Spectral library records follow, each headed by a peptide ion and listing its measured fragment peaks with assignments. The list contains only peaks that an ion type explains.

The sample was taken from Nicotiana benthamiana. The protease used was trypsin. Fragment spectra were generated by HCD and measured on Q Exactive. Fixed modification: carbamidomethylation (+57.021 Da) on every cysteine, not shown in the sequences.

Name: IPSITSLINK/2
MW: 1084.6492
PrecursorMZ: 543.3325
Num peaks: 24
157.096 12 internal-PS-CO
167.081 7 internal-PS-H2O
173.128 18 internal-SI-CO
183.149 73 a2
185.091 26 internal-PS
197.128 8 internal-IT-H2O
201.122 19 internal-SI
211.143 80 b2
215.139 9 internal-IT
228.132 8 internal-IN
243.145 14 y2-H2O
244.128 20 y2-NH3
261.155 96 y2
280.164 16 b3-H2O
298.176 12 b3
374.240 12 y3
486.789 100 y9++
574.355 18 y5
675.399 36 y6
712.424 8 b7
788.483 30 y7
857.506 7 y8-H2O
875.521 68 y8
972.572 31 y9
Conf.: secure

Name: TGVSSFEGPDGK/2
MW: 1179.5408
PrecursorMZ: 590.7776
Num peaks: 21
155.081 5 internal-GP
159.076 36 b2
187.107 10 y2-NH3
204.134 18 y2
230.150 5 a3
240.133 6 b3-H2O
244.128 8 internal-GVS
258.145 21 b3
345.177 7 b4
416.216 12 y4
455.229 7 y5-H2O
473.235 47 y5
581.772 6 precursor-H2O++
584.267 11 y6-H2O
602.277 16 y6
749.344 20 y7
836.379 35 y8
905.407 8 y9-H2O
923.408 100 y9
1022.478 12 y10
1079.504 12 y11
Conf.: secure